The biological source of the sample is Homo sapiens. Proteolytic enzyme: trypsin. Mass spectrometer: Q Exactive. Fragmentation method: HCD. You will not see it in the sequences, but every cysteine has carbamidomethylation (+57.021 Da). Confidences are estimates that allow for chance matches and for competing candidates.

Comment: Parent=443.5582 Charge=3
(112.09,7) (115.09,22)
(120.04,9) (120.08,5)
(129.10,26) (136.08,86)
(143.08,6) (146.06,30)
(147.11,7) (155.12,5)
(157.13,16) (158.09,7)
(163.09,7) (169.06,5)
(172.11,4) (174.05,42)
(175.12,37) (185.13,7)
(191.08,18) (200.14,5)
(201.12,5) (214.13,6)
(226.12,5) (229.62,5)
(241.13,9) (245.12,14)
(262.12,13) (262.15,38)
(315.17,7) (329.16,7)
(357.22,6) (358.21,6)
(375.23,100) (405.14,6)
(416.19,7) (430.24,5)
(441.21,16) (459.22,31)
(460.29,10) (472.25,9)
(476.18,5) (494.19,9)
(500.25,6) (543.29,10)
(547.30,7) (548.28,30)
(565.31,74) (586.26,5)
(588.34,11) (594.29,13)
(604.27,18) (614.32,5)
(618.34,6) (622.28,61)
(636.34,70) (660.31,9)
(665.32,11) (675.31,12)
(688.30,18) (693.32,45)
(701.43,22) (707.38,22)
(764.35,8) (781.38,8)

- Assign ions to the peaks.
  112.09 [Imm-R-NH3], 115.09 [internal AA-CO], 136.08 [Imm-Y], 143.08 [internal AA], 158.09 [y1-NH3], 175.12 [y1], 200.14 [b2], 201.12 [internal LS], 245.12 [y2-NH3], 262.12 [internal AW[Trp->Kynurenin]], 262.15 [y2], 315.17 [b3], 357.22 [y3-H2O], 358.21 [y3-NH3], 375.23 [y3], 441.21 [b5-H2O], 459.22 [b5], 547.30 [y4-H2O], 548.28 [y4-NH3], 565.31 [y4], 594.29 [a6], 604.27 [b6-H2O], 618.34 [y5-H2O], 622.28 [b6], 636.34 [y5], 665.32 [a7], 675.31 [b7-H2O], 693.32 [b7], 707.38 [y6], 764.35 [b8]

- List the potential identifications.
  - KADGSYAAW[Trp->Kynurenin]LSR, probability 90%

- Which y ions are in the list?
  y1, y2, y3, y4, y5 and y6.

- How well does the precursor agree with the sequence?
  Expected m/z 443.5580; deviation +0.5 ppm.

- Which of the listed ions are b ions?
  b2, b3, b5, b6, b7 and b8.